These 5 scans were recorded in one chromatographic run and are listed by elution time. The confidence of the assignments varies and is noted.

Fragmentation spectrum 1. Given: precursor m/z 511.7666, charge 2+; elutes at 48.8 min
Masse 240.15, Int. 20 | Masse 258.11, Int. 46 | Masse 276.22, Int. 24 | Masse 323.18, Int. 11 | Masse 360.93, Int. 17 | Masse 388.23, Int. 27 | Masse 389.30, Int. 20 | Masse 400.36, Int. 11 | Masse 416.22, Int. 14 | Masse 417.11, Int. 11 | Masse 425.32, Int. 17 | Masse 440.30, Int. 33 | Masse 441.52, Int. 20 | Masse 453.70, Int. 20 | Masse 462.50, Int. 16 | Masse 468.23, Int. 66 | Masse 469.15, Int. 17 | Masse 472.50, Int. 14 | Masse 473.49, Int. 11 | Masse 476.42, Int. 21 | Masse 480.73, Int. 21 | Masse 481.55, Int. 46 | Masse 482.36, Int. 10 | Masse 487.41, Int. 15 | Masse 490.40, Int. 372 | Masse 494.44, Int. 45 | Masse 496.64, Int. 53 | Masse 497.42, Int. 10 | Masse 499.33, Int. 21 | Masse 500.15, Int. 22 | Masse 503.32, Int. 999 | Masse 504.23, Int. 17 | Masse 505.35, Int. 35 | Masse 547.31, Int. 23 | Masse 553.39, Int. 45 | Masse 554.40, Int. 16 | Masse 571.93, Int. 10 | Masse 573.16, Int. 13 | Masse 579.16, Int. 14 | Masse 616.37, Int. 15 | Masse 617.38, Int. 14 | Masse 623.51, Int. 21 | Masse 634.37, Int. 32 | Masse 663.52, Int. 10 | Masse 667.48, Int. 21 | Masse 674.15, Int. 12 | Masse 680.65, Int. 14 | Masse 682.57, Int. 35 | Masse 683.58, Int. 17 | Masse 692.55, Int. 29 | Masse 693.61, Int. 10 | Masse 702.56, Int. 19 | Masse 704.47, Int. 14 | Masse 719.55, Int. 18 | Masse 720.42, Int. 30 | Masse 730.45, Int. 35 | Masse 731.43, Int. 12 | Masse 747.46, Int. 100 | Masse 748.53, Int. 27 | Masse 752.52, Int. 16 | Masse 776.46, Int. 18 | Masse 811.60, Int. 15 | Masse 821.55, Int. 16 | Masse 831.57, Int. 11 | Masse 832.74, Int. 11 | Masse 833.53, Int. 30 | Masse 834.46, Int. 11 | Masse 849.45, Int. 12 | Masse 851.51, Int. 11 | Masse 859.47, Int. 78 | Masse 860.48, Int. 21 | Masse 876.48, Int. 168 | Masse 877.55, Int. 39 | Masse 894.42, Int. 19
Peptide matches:
1) (carb)-AREFSLEK (prob. 80%)
Measured neutral mass: 1021.519 Da
What each peak is: 258.11 is y2-H2O+, 276.22 is y2+, 476.42 is y4+, 547.31 is b4+, 623.51 is y5+, 634.37 is b5+, 730.45 is b6-NH3+, 731.43 is b6-NH3+ isotope, 747.46 is b6+, 748.53 is b6+ isotope, 859.47 is b7-NH3+, 860.48 is b7-NH3+ isotope, 876.48 is b7+, 877.55 is b7+ isotope

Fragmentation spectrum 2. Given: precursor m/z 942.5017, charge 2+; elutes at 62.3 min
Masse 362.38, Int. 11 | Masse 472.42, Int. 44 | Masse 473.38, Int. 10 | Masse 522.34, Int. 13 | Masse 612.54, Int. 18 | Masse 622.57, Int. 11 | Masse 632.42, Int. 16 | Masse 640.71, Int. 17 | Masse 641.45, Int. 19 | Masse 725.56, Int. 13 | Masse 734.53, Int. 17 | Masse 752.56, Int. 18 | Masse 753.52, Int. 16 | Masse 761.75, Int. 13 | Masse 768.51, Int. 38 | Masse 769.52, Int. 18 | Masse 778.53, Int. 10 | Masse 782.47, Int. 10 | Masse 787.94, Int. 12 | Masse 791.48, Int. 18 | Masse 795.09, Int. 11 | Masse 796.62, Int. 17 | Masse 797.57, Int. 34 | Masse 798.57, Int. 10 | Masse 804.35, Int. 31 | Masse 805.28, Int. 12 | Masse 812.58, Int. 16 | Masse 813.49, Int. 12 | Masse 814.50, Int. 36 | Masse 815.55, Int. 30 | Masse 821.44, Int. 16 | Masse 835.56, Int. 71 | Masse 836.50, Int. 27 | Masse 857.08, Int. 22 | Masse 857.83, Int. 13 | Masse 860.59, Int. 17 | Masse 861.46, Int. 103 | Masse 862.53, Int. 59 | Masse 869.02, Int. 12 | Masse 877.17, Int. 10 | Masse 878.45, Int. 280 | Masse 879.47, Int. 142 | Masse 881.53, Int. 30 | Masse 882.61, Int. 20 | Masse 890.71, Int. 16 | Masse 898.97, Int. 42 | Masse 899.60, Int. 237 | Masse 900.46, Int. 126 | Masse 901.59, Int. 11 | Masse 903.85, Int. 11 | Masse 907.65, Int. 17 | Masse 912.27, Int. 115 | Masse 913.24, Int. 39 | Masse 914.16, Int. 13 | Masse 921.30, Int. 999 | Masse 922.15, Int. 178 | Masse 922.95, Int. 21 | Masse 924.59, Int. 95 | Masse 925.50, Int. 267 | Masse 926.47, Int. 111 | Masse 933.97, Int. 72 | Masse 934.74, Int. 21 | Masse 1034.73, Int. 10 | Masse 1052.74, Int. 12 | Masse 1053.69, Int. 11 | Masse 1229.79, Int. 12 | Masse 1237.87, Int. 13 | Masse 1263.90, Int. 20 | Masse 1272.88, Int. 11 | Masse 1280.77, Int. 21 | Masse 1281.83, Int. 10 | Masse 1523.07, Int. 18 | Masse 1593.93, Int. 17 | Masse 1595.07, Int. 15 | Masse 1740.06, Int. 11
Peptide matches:
1) LFITEGK(carb)QGVRYSAGSK (prob. 15%)
2) (carb)-LFITEGKQGVRYSAGSK (prob. 15%)
Measured neutral mass: 1882.989 Da
What each peak is for the leading candidate: 768.51 is y7+, 769.52 is y7+ isotope, 797.57 is b14++, 804.35 is a7+, 814.50 is b7-H2O+, 924.59 is y9+, 1280.77 is y12+, 1281.83 is y12+ isotope

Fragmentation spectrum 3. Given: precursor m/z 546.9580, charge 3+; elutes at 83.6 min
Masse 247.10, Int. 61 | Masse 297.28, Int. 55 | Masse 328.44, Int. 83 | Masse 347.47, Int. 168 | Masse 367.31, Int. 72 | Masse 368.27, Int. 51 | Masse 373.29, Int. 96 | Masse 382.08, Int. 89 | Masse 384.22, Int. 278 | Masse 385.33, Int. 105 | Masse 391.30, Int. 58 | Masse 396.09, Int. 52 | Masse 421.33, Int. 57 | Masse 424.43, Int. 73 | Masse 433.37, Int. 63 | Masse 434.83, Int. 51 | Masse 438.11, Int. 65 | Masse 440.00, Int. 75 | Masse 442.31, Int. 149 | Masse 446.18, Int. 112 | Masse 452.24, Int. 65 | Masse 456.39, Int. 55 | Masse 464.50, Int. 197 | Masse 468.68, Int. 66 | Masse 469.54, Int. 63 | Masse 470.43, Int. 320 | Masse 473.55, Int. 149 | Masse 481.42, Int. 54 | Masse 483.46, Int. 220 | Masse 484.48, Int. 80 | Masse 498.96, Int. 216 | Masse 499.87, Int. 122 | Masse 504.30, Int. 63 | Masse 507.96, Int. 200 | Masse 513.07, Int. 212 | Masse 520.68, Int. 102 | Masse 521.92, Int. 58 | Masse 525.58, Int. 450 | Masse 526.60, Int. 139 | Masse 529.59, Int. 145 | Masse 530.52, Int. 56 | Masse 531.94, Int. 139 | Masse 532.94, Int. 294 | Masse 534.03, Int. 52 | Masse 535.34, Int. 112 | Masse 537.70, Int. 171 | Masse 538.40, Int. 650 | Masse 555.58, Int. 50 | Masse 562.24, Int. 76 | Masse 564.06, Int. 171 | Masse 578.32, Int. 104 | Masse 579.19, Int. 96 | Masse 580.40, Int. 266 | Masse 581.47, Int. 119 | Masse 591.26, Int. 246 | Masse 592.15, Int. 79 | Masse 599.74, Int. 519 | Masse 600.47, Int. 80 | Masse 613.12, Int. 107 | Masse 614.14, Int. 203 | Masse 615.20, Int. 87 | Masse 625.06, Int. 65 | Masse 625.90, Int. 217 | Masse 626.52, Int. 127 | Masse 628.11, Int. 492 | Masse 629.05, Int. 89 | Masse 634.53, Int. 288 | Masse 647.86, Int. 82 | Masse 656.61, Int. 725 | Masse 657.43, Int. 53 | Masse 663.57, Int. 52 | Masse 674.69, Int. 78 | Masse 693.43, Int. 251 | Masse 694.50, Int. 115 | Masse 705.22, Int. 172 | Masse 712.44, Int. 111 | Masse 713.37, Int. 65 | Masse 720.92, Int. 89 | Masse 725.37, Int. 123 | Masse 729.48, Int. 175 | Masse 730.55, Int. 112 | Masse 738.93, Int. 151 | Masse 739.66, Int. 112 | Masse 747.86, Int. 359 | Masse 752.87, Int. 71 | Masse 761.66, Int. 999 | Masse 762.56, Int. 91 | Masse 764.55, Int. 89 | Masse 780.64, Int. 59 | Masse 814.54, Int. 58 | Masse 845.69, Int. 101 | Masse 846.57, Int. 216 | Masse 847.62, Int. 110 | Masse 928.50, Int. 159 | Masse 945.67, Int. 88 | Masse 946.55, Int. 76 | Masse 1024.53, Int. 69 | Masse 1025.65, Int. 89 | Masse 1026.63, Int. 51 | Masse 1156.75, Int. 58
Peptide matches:
1) (carb)-KFAHTDAIAQAGGPLV (prob. 50%)
Measured neutral mass: 1637.852 Da
What each peak is: 367.31 is y4-H2O+, 373.29 is b3-NH3+, 442.31 is y5+, 464.50 is b8++, 470.43 is b14+++, 564.06 is b10++, 599.74 is b11++, 628.11 is b12++, 656.61 is b13++, 705.22 is b14++, 712.44 is y8+, 713.37 is y8+ isotope, 725.37 is b6-H2O+ or y15-H2O++, 761.66 is b15++, 814.54 is b7+

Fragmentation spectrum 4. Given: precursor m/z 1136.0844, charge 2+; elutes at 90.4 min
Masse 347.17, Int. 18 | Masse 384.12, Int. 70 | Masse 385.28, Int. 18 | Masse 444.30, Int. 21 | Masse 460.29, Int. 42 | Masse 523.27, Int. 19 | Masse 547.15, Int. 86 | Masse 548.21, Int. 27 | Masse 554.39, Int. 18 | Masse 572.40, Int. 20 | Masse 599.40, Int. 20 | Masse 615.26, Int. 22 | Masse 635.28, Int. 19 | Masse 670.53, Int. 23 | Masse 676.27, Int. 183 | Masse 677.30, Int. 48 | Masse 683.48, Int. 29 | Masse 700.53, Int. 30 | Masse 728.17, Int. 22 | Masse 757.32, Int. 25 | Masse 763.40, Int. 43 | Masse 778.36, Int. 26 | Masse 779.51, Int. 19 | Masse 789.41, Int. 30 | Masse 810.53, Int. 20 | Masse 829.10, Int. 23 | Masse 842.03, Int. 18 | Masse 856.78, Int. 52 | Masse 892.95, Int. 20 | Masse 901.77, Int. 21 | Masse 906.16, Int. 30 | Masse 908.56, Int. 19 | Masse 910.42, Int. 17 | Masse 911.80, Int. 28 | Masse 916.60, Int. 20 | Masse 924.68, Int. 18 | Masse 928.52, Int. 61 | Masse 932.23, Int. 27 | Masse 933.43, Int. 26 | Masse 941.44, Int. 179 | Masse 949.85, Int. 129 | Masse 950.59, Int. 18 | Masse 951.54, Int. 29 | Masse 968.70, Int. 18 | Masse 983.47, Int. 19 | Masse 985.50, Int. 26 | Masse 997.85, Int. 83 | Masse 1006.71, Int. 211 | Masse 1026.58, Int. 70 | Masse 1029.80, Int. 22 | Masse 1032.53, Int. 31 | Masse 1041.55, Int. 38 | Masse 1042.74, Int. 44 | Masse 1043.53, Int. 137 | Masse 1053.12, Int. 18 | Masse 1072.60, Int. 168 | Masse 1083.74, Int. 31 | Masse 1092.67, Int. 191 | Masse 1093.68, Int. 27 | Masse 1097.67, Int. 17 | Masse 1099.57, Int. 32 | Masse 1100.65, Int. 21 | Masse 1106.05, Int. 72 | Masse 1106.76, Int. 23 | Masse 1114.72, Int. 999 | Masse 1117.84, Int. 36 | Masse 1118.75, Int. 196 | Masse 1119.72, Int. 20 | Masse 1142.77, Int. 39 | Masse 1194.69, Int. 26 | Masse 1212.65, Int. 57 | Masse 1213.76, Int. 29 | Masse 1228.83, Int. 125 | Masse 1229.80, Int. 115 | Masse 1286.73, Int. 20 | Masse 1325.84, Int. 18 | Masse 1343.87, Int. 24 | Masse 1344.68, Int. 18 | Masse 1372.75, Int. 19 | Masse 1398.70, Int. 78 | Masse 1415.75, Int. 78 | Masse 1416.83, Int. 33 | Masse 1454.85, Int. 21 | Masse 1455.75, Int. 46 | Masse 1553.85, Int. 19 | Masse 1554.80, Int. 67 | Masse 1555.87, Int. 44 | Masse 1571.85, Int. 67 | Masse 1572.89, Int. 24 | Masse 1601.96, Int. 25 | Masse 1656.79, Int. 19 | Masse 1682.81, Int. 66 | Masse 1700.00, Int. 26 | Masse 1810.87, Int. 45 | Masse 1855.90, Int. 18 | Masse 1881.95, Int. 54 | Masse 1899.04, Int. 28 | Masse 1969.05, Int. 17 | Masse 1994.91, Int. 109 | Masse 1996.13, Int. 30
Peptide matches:
1) (carb)-SENPSITRDVSGEGVQQALLK (prob. 85%)
Organism: Bacillus subtilis
Measured neutral mass: 2270.154 Da
What each peak is: 444.30 is y4+, 572.40 is y5+, 683.48 is y6-NH3+, 700.53 is y6+, 928.52 is b8+, 949.85 is y18++, 997.85 is y19-H2O++ or b19-H2O++, 1006.71 is y19++ or b19++, 1026.58 is b9-NH3+, 1042.74 is y10+, 1043.53 is b9+, 1114.72 is a10+, 1142.77 is b10+, 1212.65 is b11-NH3+, 1213.76 is b11-NH3+ isotope, 1228.83 is y12+, 1229.80 is y12+ isotope, 1286.73 is b12+, 1325.84 is y13-H2O+, 1343.87 is y13+, 1344.68 is y13+ isotope, 1398.70 is b13-NH3+, 1415.75 is b13+, 1416.83 is b13+ isotope, 1454.85 is b14-H2O+, 1455.75 is b14-NH3+, 1553.85 is b15-H2O+, 1554.80 is b15-NH3+, 1555.87 is b15-NH3+ isotope, 1571.85 is b15+, 1572.89 is b15+ isotope, 1682.81 is b16-NH3+, 1700.00 is b16+, 1810.87 is b17-NH3+, 1881.95 is b18-NH3+, 1899.04 is b18+, 1994.91 is b19-NH3+

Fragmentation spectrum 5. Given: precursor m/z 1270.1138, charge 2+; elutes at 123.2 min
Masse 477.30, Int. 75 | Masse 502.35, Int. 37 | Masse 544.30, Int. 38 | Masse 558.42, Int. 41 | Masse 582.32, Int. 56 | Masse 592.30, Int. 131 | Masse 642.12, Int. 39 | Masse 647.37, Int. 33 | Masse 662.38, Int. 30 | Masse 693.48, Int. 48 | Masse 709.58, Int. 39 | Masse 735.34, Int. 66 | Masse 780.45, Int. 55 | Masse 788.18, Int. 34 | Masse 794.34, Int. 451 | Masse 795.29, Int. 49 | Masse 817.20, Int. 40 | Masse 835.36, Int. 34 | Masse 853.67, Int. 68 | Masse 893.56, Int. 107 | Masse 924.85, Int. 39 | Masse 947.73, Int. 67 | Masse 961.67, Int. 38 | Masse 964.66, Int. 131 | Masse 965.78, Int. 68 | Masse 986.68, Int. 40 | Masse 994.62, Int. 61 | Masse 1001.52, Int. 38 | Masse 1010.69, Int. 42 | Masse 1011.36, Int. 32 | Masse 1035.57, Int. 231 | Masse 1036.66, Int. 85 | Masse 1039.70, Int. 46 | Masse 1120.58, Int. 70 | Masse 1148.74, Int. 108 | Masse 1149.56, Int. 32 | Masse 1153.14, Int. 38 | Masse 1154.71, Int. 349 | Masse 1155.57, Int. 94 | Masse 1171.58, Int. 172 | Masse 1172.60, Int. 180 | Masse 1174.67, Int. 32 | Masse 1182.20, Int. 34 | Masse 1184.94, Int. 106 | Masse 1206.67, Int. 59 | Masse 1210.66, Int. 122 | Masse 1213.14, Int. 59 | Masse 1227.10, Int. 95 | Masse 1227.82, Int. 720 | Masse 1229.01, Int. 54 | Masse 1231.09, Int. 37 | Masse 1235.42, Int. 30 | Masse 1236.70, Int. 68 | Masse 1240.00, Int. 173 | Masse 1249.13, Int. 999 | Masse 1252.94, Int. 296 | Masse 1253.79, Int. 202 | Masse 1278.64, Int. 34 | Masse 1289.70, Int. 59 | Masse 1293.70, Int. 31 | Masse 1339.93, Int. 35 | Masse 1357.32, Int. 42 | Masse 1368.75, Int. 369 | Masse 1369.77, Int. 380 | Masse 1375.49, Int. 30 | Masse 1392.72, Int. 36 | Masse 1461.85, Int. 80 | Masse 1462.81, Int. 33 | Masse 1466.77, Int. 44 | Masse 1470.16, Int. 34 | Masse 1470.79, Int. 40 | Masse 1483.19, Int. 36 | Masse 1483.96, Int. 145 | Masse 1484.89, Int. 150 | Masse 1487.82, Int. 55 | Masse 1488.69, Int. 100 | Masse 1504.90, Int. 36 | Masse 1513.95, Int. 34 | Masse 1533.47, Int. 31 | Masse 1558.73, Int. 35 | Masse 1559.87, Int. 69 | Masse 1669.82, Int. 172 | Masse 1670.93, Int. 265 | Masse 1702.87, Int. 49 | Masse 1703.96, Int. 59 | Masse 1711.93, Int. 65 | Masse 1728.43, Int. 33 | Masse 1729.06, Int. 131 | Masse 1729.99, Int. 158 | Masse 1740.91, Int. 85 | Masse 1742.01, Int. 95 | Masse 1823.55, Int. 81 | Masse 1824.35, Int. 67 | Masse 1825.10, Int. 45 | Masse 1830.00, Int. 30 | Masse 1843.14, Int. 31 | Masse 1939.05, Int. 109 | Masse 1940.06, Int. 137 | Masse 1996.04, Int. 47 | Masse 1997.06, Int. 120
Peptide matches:
1) K(carb)GEVSGPTAWDGYIAAVTTDAC(cam)VK (prob. 45%)
2) (carb)-KGEVSGPTAWDGYIAAVTTDAC(cam)VK (prob. 40%)
Organism: Bacillus subtilis
Measured neutral mass: 2538.213 Da
What each peak is for the leading candidate: 477.30 is y4+, 544.30 is b5+, 592.30 is y5+, 693.48 is y6+, 794.34 is y7+, 795.29 is y7+ isotope, 893.56 is y8+, 964.66 is y9+, 965.78 is y9+ isotope, 1035.57 is y10+, 1036.66 is y10+ isotope, 1148.74 is y11+, 1149.56 is y11+ isotope, 1154.71 is b11-NH3+, 1155.57 is b11-NH3+ isotope, 1171.58 is b11+, 1184.94 is y23++, 1210.66 is b12-H2O+, 1293.70 is y12-H2O+, 1368.75 is y13+, 1369.77 is y13+ isotope, 1466.77 is y14-NH3+, 1483.96 is y14+, 1484.89 is y14+ isotope, 1487.82 is b14-NH3+, 1504.90 is b14+, 1558.73 is b15-NH3+, 1669.82 is y15+, 1740.91 is y16+, 1742.01 is y16+ isotope, 1830.00 is b18-NH3+, 1939.05 is y18+, 1940.06 is y18+ isotope, 1996.04 is y19+

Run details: The sample derives from Bacillus subtilis subsp. subtilis str. 168. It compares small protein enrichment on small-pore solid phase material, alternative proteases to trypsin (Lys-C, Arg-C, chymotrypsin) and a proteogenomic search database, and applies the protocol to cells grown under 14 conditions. Sample conditions: strain: 168 trp+; material: cells; extract: Lys-C digest; method: LTQ Orbitrap Elite, CID. Digestion: trypsin. Fragmentation type: CID. Fragment tolerance: 0.5 m/z.